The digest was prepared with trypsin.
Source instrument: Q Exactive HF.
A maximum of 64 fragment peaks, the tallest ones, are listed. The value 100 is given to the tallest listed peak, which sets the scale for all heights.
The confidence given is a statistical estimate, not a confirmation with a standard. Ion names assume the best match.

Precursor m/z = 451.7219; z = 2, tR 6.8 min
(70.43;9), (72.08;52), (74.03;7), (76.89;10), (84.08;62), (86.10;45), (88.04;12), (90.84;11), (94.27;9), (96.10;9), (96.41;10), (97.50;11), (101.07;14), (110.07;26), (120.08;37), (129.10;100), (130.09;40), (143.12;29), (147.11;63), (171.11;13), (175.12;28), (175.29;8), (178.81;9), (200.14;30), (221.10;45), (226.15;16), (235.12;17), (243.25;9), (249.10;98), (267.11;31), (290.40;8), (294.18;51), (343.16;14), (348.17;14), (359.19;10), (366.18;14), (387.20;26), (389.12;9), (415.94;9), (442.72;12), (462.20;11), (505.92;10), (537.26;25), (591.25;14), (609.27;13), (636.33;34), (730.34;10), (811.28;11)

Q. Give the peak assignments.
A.
y1	147.11
y2	294.18
y4	537.26
y5	636.33
y6^2+	387.20
b2	267.11
b3	366.18
b5	609.27
y1-H2O	129.10
y1-NH3	130.09
b2-H2O	249.10
b3-H2O	348.17
b5-H2O	591.25
int(VNE)	343.16
imm(V)	72.08
imm(K-NH3)	84.08
imm(H)	110.07
imm(F)	120.08

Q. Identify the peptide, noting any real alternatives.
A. {"EHVNEFK": "very high"}

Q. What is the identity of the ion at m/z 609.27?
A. m/z 609.27 is b5: the first 5 residues (EHVNE), charge 1+.

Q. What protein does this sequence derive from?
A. UTP--glucose-1-phosphate uridylyltransferase (ASPBRDRAFT_59659, A0A1L9U4G0), residues 321 to 327.

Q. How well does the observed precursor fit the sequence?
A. Theoretical m/z = 451.7220, thus error = -0.1 ppm.

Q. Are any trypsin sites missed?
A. The peptide contains none.